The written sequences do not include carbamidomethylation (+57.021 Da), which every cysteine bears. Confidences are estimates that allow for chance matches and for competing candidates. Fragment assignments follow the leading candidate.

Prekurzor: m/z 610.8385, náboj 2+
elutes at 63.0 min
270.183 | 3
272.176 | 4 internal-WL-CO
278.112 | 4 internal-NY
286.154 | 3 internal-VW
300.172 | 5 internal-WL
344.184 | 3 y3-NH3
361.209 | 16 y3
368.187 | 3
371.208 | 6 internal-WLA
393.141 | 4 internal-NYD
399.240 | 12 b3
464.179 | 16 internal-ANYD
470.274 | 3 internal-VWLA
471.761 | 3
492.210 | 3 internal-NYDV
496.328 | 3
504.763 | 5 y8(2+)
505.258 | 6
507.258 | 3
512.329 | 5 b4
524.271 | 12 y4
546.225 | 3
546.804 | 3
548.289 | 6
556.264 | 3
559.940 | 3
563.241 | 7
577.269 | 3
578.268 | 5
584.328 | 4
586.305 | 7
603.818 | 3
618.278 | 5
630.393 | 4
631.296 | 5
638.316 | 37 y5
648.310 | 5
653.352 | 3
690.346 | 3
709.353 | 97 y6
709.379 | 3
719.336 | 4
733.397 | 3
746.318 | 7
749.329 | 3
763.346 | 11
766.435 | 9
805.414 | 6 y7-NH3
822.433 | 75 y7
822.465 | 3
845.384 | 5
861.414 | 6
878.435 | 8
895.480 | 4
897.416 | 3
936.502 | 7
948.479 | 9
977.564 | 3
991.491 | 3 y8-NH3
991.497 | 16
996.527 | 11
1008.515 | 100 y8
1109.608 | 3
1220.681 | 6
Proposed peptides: {"LVWLANYDVK": "low", "LVWIANYDVK": "low"}
I/L variants: identical fragment masses.
Neutral mass: 1219.662 Da

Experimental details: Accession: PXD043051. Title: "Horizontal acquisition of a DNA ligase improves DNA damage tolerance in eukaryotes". The origin of the sample is Adineta vaga. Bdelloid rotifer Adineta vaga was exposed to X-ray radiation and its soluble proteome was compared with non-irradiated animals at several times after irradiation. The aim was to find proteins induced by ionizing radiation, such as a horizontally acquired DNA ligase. Conditions of this sample: material: whole animal soluble protein extract. Peptides were produced with trypsin as the protease. Analysis was carried out on timsTOF Pro.